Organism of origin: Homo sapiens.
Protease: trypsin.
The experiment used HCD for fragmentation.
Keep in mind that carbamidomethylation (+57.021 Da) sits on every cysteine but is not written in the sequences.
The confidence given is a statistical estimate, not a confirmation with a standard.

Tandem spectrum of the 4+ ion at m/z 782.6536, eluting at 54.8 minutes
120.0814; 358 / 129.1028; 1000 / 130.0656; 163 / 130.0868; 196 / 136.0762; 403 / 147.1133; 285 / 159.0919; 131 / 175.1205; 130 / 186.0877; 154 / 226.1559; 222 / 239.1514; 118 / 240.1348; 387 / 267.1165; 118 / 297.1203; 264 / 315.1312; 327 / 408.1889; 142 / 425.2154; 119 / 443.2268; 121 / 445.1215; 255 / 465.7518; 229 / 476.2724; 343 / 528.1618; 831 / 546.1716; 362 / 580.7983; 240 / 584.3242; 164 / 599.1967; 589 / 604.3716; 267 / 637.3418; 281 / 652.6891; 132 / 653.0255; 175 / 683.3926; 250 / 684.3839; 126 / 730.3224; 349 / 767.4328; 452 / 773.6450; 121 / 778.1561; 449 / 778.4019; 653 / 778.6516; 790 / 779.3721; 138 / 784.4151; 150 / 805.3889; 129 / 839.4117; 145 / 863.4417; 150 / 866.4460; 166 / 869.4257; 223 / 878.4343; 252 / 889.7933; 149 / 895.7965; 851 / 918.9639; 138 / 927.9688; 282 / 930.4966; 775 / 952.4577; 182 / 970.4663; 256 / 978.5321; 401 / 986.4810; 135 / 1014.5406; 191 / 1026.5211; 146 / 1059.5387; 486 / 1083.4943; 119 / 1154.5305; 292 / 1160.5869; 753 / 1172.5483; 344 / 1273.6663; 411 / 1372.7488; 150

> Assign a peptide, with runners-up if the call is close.
EGQKPPEGFMAPKAWTVLTEYYKSLEK (confident, 99%)

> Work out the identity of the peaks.
y1 +K at 147.11, y4 +SLE at 476.27, y5 +K at 604.37, y6 +Y at 767.43, y7 +Y at 930.50, y7^2 at 465.75, y8 +E at 1059.54, y9 +T at 1160.59, y9^2 at 580.80, y10 +L at 1273.67, y11 +V at 1372.75, y16^2 at 978.53, y16^3 at 652.69, y22^3 at 863.44, y23^3 +P at 895.80, b3 +EGQ at 315.13, b4 +K at 443.23, b9 at 970.47, b11 +MA at 1172.55, b16^2 at 878.43, b17^2 +V at 927.97, y1-18 at 129.10, y1-17 at 130.09, b3-18 at 297.12, b4-18 at 425.22, b8-18 at 805.39, b9-18 at 952.46, b10-18 at 1083.49, b11-18 at 1154.53, b16-18^2 at 869.43, b17-18^2 at 918.96, b19-17^2 at 1026.52, prec-18^4 at 778.16, prec-17^4 at 778.40, int(GQ) at 186.09, int(KP) at 226.16, int(PKAWT) at 584.32, int(PKAWTV) at 683.39, imm(F) at 120.08, imm(Y) at 136.08, imm(W) at 159.09, y16^3 13C at 653.03, prec-17^4 13C at 778.65

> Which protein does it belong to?
Bifunctional 3'-phosphoadenosine 5'-phosphosulfate synthase 1 (PAPSS1, O43252), residues 597 to 623.

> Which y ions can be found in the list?
y1, y4, y5, y6, y7, y8, y9, y10, y11, y16, y22 and y23.

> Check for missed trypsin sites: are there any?
The enzyme failed to cut after K13 and K23, giving a count of 2.